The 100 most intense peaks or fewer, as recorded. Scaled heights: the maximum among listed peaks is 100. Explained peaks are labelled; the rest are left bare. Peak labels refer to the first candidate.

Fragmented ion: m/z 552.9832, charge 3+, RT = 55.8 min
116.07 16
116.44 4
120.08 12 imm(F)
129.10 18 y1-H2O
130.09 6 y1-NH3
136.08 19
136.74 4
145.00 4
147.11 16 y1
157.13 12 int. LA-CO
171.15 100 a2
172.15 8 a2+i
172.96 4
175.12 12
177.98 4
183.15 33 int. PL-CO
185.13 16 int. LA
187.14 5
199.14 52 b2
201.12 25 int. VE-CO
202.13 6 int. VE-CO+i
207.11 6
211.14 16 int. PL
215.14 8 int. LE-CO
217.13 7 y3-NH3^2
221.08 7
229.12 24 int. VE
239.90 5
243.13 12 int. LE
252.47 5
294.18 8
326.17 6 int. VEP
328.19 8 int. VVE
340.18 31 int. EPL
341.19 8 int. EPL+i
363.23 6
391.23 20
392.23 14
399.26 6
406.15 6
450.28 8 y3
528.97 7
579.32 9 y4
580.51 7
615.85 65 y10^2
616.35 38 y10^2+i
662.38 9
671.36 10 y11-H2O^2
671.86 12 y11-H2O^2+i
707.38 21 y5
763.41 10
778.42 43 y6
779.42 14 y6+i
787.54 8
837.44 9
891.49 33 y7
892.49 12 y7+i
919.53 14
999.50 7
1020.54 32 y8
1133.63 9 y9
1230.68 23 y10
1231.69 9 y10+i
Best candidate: VVVEPLELAQEFRK [almost certain]
Elemental formula: C76H125N19O22; Mass error: +1.9 ppm; Intensity explained: 77%; Bond coverage: 10 of 13; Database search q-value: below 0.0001; Protein: NADH dehydrogenase [ubiquinone] iron-sulfur protein 3, mitochondrial (LOC103513123, A0A1S3D7M0); Measured neutral mass: 1655.928 Da; Residues whose order the peaks leave open: V3-E4, F12-R13

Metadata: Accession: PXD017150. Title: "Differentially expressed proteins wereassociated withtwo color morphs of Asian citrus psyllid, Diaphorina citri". Organism: Diaphorina citri. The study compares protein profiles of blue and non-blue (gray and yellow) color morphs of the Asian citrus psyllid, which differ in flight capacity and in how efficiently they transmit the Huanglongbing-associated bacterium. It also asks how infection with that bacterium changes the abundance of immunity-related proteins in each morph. Protease used: trypsin. These spectra were measured on Q Exactive.